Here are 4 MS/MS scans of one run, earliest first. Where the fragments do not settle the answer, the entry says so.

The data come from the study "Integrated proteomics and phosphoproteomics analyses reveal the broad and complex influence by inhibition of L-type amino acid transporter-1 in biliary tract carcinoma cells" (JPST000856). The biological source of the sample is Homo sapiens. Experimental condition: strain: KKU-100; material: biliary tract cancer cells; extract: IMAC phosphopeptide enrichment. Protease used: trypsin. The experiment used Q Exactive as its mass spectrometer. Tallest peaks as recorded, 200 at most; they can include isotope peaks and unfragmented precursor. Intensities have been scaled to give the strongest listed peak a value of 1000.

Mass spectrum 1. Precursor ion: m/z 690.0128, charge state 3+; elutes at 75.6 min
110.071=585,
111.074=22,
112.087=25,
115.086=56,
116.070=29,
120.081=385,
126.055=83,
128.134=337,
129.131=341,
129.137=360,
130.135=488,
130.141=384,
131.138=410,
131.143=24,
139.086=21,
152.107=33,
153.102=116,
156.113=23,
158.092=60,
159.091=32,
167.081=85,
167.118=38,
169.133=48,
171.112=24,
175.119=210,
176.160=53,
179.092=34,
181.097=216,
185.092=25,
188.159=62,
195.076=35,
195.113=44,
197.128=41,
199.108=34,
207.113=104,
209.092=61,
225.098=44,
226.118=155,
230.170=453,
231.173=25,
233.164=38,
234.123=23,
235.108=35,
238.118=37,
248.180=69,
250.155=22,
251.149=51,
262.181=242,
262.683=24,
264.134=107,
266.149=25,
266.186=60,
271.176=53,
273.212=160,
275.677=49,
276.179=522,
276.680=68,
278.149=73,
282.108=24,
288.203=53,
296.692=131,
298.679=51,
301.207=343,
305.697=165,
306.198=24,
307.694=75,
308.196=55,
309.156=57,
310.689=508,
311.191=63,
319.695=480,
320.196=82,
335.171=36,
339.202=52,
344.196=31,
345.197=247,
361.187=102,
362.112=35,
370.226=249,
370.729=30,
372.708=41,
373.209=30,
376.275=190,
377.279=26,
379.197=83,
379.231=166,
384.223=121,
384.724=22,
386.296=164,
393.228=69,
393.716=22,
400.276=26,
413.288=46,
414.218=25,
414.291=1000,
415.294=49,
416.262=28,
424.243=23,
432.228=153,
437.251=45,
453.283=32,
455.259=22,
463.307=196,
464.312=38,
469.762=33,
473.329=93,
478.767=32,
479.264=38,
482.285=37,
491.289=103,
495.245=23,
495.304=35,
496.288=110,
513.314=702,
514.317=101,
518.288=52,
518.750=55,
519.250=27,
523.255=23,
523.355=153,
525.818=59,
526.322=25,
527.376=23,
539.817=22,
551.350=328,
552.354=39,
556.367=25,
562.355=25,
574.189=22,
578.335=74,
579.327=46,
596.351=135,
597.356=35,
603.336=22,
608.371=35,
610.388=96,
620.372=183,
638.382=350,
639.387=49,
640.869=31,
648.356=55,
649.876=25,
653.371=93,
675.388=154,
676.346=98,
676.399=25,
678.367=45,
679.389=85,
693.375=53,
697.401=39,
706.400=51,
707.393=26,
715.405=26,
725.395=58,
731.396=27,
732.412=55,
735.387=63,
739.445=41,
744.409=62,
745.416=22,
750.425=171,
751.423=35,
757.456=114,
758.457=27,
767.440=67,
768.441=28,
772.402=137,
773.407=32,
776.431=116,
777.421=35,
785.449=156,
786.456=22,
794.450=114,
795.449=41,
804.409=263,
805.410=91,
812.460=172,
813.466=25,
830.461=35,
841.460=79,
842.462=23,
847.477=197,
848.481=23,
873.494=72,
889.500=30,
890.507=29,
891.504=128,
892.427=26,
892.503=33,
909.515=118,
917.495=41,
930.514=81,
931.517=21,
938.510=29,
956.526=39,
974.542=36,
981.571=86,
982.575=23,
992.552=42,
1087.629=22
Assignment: (tmt)-ALHSFIT(ph)PPTT(ph)PQLR
ID confidence: 98%
Order taken from the database: I6-T7, P9-T11
Annotated peaks:
175.119 → y1
288.203 → y2
416.262 → y3
513.314 → y4
892.427 → y7
495.245 → y8 2+
301.207 → b1
414.291 → b2
551.350 → b3
276.179 → b3 2+
638.382 → b4
319.695 → b4 2+
785.449 → b5
393.228 → b5 2+
158.092 → y1-NH3
271.176 → y2-NH3
495.304 → y4-H2O
496.288 → y4-NH3
596.351 → y5-H3PO4
298.679 → y5-H3PO4 2+
697.401 → y6-H3PO4
794.450 → y7-H3PO4
891.504 → y8-H3PO4
620.372 → b4-H2O
310.689 → b4-H2O 2+
767.440 → b5-H2O
384.223 → b5-H2O 2+
981.571 → b7-H3PO4
491.289 → b7-H3PO4 2+
539.817 → b8-H3PO4 2+
273.212 → a1
386.296 → a2
523.355 → a3
610.388 → a4
757.456 → a5
167.118 → internal PP-CO
171.112 → internal PT-CO
181.097 → internal PT-H2O
195.113 → internal PP
199.108 → internal PT
207.113 → internal SF-CO
225.098 → internal HS
226.118 → internal PQ
235.108 → internal SF
251.149 → internal LH
339.202 → internal PQL
110.071 → Imm-H
112.087 → Imm-R-NH3
120.081 → Imm-F
230.170 → whole tag
128.134 → reporter
129.131 → reporter
129.137 → reporter
130.135 → reporter
130.141 → reporter
131.138 → reporter
131.143 → reporter
111.074 → Imm-H iso1
231.173 → whole tag iso1
276.680 → b3 2+ iso1
311.191 → b4-H2O 2+ iso1
320.196 → b4 2+ iso1
384.724 → b5-H2O 2+ iso1
415.294 → b2 iso1
514.317 → y4 iso1
552.354 → b3 iso1
597.356 → y5-H3PO4 iso1
639.387 → b4 iso1
758.457 → a5 iso1
768.441 → b5-H2O iso1
786.456 → b5 iso1
795.449 → y7-H3PO4 iso1
892.503 → y8-H3PO4 iso1
982.575 → b7-H3PO4 iso1

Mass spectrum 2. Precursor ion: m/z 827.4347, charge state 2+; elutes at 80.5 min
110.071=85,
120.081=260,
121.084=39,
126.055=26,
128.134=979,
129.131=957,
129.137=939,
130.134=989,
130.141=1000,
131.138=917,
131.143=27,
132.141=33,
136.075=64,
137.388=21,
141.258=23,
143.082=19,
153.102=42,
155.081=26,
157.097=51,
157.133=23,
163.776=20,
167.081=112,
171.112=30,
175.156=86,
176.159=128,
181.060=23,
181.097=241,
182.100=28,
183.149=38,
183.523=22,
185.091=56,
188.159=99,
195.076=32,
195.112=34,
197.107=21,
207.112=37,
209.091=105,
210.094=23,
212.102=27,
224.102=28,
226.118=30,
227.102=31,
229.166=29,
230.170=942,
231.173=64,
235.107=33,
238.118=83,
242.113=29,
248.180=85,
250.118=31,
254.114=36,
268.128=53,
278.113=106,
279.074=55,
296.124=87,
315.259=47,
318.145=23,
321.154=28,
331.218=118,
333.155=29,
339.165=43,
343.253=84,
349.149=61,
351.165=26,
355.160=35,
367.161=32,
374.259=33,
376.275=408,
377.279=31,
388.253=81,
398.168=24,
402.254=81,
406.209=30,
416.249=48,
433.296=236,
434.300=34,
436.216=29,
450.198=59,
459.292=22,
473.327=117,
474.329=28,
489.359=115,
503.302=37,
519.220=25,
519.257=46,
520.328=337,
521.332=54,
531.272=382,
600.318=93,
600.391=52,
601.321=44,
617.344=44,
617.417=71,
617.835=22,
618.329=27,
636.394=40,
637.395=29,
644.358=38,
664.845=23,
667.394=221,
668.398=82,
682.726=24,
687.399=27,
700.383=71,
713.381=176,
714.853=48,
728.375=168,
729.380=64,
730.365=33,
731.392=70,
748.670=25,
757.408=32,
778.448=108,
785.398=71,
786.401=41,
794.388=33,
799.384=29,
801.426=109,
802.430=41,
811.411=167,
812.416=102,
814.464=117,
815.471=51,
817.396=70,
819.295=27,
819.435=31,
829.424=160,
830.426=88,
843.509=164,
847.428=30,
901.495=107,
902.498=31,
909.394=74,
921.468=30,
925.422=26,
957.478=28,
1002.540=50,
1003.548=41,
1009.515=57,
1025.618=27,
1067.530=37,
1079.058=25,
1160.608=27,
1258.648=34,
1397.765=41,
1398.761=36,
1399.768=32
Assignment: (tmt)-WDLS(ph)PEQIK(tmt)
ID confidence: 99%
Order taken from the database: P5-E6
Annotated peaks:
376.275 → y1
489.359 → y2
617.417 → y3
843.509 → y5
416.249 → b1
531.272 → b2
644.358 → b3
600.391 → y3-NH3
1025.618 → y7-H3PO4
713.381 → b4-H3PO4
1067.530 → b7-H3PO4
388.253 → a1
778.448 → prec-H3PO4 2+
230.170 → whole tag
128.134 → reporter
129.131 → reporter
129.137 → reporter
130.134 → reporter
130.141 → reporter
131.138 → reporter
131.143 → reporter
132.141 → reporter iso1
231.173 → whole tag iso1
377.279 → y1 iso1

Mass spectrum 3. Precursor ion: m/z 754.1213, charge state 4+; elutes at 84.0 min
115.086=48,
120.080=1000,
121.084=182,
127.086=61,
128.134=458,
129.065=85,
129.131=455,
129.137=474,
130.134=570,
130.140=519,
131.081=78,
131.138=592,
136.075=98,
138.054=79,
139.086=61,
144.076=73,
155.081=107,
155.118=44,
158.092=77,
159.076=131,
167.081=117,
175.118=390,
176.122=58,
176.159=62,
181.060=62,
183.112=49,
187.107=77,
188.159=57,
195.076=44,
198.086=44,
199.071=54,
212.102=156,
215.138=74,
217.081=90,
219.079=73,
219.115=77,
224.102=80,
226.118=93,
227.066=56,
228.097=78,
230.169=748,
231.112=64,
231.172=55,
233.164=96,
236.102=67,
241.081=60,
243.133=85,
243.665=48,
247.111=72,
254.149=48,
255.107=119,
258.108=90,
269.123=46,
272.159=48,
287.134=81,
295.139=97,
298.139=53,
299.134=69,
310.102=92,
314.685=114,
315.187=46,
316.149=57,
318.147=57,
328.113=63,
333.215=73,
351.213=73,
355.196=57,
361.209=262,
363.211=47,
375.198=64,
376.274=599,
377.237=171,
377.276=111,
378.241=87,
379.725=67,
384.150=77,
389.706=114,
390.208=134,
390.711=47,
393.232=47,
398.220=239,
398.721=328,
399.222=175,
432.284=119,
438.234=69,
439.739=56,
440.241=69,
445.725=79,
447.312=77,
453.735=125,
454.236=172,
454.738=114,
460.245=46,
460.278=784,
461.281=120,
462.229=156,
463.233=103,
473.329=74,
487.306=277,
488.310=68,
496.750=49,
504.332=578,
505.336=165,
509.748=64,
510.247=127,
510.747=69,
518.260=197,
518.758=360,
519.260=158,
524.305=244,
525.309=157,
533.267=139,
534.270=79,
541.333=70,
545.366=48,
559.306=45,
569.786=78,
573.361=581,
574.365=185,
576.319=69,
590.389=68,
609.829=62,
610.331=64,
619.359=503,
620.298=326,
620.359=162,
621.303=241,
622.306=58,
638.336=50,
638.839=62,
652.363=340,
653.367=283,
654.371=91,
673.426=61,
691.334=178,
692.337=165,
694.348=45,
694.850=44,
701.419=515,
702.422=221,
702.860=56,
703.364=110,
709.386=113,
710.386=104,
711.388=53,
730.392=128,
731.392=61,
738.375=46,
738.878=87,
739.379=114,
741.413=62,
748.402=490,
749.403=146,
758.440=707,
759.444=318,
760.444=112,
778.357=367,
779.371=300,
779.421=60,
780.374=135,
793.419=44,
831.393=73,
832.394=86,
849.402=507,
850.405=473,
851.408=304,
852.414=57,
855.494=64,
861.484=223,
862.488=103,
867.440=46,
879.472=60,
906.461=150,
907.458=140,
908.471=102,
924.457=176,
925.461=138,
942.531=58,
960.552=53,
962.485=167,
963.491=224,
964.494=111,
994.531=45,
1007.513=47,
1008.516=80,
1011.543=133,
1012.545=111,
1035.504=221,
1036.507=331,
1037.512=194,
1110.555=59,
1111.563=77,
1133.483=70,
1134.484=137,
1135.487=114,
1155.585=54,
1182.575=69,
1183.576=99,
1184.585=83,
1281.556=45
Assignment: (tmt)-MVIQGPSS(ph)PQGEAM(ox)VTDVLEDQK(tmt)
ID confidence: 75%
Next best: (tmt)-MVIQGPS(ph)SPQGEAM(ox)VTDVLEDQK(tmt) (20%)
The peaks do not settle the modification site.
Annotated peaks under the best match:
376.274 → y1
504.332 → y2
619.359 → y3
748.402 → y4
861.484 → y5
960.552 → y6
361.209 → b1
460.278 → b2
573.361 → b3
701.419 → b4
758.440 → b5
855.494 → b6
942.531 → b7
487.306 → y2-NH3
730.392 → y4-H2O
702.860 → y10-H2O 2+
738.375 → y11-H2O 2+
738.878 → y11-NH3 2+
741.413 → b5-NH3
1011.543 → b8-H3PO4
333.215 → a1
432.284 → a2
545.366 → a3
673.426 → a4
258.108 → internal GEA
298.139 → internal VTD-H2O
316.149 → internal VTD
318.147 → internal AM(ox)V
230.169 → whole tag
128.134 → reporter
129.131 → reporter
129.137 → reporter
130.134 → reporter
130.140 → reporter
131.138 → reporter
231.172 → whole tag iso1
377.276 → y1 iso1
461.281 → b2 iso1
488.310 → y2-NH3 iso1
505.336 → y2 iso1
574.365 → b3 iso1
620.359 → y3 iso1
702.422 → b4 iso1
731.392 → y4-H2O iso1
739.379 → y11-NH3 2+ iso1
749.403 → y4 iso1
759.444 → b5 iso1
760.444 → b5 iso2
862.488 → y5 iso1
1012.545 → b8-H3PO4 iso1

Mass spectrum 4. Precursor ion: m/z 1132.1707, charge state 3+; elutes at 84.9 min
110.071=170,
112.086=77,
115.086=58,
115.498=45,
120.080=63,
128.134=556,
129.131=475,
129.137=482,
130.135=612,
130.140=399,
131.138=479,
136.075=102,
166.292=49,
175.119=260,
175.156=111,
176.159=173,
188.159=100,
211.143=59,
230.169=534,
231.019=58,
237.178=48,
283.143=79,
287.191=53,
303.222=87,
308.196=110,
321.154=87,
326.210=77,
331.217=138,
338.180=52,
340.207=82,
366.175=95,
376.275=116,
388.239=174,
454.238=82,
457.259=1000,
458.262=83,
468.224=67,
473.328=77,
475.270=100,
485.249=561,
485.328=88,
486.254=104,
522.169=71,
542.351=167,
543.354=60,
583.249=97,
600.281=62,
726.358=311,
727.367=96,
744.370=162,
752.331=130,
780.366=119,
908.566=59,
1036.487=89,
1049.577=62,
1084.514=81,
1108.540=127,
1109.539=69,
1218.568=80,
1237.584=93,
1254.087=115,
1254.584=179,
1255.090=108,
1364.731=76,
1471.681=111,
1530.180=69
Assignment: (tmt)-TGSPGDAPERPPLC(cam)DFS(ph)EGLSAPM(ox)DFYR
ID confidence: 40%
Next best: (tmt)-TGSPGDAPERPPLC(cam)DFSEGLS(ph)APM(ox)DFYR (35%); (tmt)-TGS(ph)PGDAPERPPLC(cam)DFSEGLSAPM(ox)DFYR (15%)
The peaks do not settle the modification site.
Annotated peaks under the best match:
175.119 → y1
338.180 → y2
485.249 → y3
600.281 → y4
331.217 → b1
388.239 → b2
475.270 → b3
744.370 → b6
321.154 → y2-NH3
468.224 → y3-NH3
583.249 → y4-NH3
780.366 → y6-CH4SO
1108.540 → y10-CH4SO
1237.584 → y11-CH4SO
457.259 → b3-H2O
726.358 → b6-H2O
303.222 → a1
211.143 → internal PL
308.196 → internal PPL
454.238 → internal APER
112.086 → Imm-R-NH3
120.080 → Imm-F
136.075 → Imm-Y
230.169 → whole tag
128.134 → reporter
129.131 → reporter
129.137 → reporter
130.135 → reporter
130.140 → reporter
131.138 → reporter
458.262 → b3-H2O iso1
486.254 → y3 iso1
727.367 → b6-H2O iso1
1109.539 → y10-CH4SO iso1